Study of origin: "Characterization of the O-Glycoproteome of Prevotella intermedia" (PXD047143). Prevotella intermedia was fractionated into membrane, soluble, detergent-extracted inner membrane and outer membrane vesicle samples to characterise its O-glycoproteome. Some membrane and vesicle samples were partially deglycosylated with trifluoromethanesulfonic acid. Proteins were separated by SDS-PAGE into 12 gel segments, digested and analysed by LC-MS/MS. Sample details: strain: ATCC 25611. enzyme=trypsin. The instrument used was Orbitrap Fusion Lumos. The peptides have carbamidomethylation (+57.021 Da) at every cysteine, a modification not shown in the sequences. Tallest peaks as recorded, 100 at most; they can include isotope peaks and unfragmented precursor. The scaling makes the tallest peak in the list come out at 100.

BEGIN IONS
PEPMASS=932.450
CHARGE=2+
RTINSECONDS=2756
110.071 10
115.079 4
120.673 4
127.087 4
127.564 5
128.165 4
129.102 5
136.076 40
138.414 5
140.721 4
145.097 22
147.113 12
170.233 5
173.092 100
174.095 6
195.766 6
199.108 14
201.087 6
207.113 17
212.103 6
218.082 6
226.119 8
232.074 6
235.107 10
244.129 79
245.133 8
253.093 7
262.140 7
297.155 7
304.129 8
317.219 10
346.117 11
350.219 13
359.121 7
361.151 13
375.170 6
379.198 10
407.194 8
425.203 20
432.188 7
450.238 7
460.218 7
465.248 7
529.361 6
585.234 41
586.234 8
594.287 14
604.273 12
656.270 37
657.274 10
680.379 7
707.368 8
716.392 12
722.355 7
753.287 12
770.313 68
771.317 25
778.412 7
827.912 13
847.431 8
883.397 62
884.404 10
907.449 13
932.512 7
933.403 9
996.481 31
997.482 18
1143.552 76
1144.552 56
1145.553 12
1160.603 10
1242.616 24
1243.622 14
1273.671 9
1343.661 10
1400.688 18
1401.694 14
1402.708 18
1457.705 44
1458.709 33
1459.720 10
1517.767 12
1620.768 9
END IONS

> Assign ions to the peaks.
147.113,y1 +K
262.140,y2 +D
425.203,y3 +Y
585.234,y4 +C
656.270,y5 +A
770.313,y6 +N
883.397,y7 +I
996.481,y8 +L
1143.552,y9 +F
1242.616,y10 +V
1343.661,y11 +T
1400.688,y12 +G
1457.705,y13 +G
1620.768,y14 +Y
173.092,b2 +TA
244.129,b3 +A
407.194,b4 +Y
129.102,y1-H2O
753.287,y6-NH3
226.119,b3-H2O
604.273,b7-H2O
145.097,a2
379.198,a4
207.113,int AY-CO
232.074,int AC
235.107,int AY
346.117,int NAC
136.076,imm(Y)
174.095,b2 isotope
245.133,b3 isotope
586.234,y4 isotope
657.274,y5 isotope
771.317,y6 isotope
884.404,y7 isotope
997.482,y8 isotope
1144.552,y9 isotope
1145.553,y9 2nd isotope
1243.622,y10 isotope
1401.694,y12 isotope
1402.708,y12 2nd isotope
1458.709,y13 isotope
1459.720,y13 2nd isotope

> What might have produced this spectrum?
TAAYGGTVFLINACYDK
ID confidence: 0.99
Close rivals: none

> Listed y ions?
y1, y2, y3, y4, y5, y6, y7, y8, y9, y10, y11, y12, y13 and y14.

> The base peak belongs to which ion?
m/z 173.092 is due to b2, that is, the first 2 residues (TA), charge 1+.